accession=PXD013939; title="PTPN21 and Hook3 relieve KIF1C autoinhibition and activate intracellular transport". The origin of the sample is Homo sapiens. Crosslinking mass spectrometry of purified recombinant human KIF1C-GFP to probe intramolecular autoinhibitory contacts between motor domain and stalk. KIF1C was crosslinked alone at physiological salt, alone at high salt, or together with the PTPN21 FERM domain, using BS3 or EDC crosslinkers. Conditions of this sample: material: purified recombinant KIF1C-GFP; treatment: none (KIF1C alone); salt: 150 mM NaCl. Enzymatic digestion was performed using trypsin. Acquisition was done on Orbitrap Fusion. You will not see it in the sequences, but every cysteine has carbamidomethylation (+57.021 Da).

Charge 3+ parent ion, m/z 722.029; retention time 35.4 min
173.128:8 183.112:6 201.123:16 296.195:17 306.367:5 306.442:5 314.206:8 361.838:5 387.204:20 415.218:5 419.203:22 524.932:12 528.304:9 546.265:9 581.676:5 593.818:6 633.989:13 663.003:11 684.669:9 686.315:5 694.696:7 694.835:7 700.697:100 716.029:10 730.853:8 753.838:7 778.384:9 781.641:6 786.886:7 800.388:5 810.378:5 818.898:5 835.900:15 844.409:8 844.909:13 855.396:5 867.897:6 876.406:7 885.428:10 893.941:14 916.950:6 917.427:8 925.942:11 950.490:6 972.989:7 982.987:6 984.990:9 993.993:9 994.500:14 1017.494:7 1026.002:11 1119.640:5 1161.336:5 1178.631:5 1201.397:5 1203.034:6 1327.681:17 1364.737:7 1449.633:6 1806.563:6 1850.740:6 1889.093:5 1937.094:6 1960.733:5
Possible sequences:
#1 ISLVDLAGSERADSSGARGM(+15.99)R (confidence 90%)
PTMs: oxidation on M20
Chemical formula: C86H150N30O33S
Monoisotopic mass: 2163.0702 Da
Bond coverage: 6 of 20
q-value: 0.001
Source protein: Kinesin-like protein KIF1C (KIF1C, O43896)
Location: 244-264
Species: Homo sapiens
Measured neutral mass: 2163.065 Da
Residues whose order the peaks leave open: L6-D13, S14-R21
Interpreted peaks: parent-CH4SO+++ at 700.697 | y8++ at 419.203 | y8-CH4SO++ at 387.204 | b13 at 1327.681 | b3-H2O at 296.195 | b2 at 201.123 | y18-CH4SO++ at 893.941 | y17-CH4SO++ 13C at 844.909 | y20++ at 1026.002 | y18++ at 925.942 | parent-H2O+++ at 716.029 | b5 at 528.304 | b3 at 314.206 | a2 at 173.128 | y18-NH3++ at 917.427 | y17-CH4SO++ at 844.409 | y15-NH3++ at 753.838 | y20-NH3++ at 1017.494 | y17++ at 876.406 | y17-NH3++ at 867.897 | y18-H2O++ at 916.950 | b2-H2O at 183.112 | y16++ at 818.898 | y16-NH3++ at 810.378 | SLVD internal at 415.218